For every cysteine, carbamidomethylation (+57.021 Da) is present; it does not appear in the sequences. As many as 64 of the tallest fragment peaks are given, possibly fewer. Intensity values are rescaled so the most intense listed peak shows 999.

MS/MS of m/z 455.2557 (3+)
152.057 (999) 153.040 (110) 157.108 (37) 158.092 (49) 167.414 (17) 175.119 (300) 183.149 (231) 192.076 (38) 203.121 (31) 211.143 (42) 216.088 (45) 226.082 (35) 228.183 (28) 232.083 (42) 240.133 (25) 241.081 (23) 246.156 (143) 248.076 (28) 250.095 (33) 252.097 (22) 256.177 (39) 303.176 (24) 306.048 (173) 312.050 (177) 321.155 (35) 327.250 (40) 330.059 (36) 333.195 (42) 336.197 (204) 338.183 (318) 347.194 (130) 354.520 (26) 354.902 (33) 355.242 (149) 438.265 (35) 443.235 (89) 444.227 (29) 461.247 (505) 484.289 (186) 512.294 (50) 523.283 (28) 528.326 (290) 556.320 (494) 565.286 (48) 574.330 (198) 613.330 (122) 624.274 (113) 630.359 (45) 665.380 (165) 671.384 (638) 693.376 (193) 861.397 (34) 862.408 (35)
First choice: RQGTLHPISQAR
Probability correct: 99%
Elemental formula: C57H98N22O17; Theoretical neutral mass: 1362.7480 Da; Error: -2.0 ppm; Share of listed intensity explained: 53%; Taxon: Ruegeria pomeroyi; Precursor neutral mass: 1362.745 Da
Interpreted peaks: {"y6": 671.384, "y4": 461.247, "b5": 556.320, "y1": 175.119, "a5": 528.326, "int PI-CO": 183.149, "y6^2+": 336.197, "y5": 574.330, "b6": 693.376, "a6": 665.380, "y2": 246.156, "b6^2+": 347.194, "b4": 443.235, "y1-NH3": 158.092, "int PI": 211.143, "y1-H2O": 157.108}
Another precursor seems to contribute: RVVEEQNGDYR/3 at m/z 455.56, with b2 256.177, y2 338.183, b3 355.242, b4 484.289, b5 613.330, y5 624.274

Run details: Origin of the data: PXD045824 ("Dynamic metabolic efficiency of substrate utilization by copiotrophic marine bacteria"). The study covers Alteromonas macleodii and Ruegeria pomeroyi DSS-3. Recorded for this sample: strain: DSS-3; material: cells; medium: glucose + acetate. The enzyme used for digestion was trypsin. Acquired on Orbitrap Fusion.